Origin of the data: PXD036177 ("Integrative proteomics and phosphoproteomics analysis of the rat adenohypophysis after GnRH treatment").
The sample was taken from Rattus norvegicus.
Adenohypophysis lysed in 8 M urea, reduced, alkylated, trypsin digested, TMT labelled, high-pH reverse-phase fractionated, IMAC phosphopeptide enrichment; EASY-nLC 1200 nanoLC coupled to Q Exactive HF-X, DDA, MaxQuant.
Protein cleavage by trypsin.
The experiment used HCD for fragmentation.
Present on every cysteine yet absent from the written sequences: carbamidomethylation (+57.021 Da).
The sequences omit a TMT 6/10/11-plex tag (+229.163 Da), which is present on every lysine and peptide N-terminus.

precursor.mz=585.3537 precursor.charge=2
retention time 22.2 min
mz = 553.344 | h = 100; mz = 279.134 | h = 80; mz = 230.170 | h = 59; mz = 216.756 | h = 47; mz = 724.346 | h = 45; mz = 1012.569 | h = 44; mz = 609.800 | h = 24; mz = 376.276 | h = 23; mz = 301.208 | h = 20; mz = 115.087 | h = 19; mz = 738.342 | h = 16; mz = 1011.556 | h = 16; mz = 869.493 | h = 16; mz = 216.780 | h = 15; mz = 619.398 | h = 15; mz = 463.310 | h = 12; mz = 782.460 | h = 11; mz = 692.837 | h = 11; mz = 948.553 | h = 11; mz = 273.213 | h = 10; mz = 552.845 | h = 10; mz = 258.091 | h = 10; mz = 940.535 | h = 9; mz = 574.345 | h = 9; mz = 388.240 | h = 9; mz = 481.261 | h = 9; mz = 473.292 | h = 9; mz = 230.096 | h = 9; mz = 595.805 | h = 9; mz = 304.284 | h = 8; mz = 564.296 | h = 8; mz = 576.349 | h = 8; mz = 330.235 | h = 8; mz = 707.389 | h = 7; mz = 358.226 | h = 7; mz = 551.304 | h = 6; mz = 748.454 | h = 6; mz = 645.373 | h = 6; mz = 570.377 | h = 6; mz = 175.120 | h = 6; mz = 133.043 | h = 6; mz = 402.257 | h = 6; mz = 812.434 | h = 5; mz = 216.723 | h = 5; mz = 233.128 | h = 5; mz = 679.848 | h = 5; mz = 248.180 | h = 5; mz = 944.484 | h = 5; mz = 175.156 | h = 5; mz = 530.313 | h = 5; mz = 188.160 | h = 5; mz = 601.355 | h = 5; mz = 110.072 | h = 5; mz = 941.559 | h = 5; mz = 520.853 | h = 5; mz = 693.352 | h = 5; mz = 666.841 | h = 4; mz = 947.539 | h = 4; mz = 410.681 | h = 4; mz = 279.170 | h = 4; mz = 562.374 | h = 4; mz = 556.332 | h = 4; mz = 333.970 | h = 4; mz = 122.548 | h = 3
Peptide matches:
#1 ASYGVSK: very strong
Mods: only the fixed ones
Chemical formula: C47[13C]8H90N10[15N]2O15
Calculated monoisotopic mass: 1168.6858 Da
Precursor error: +6.0 ppm
Bonds covered: 6 of 6
Precursor neutral mass: 1168.693 Da
Fragment matches: cleaved tag (230.170), y1 (376.276), b1 (301.208), y6 (869.493), y4 (619.398), y2 (463.310), y5 (782.460), a1 (273.213), b2 (388.240), precursor-H2O^2 (576.349), b5 (707.389), b3 (551.304), y3 (562.374)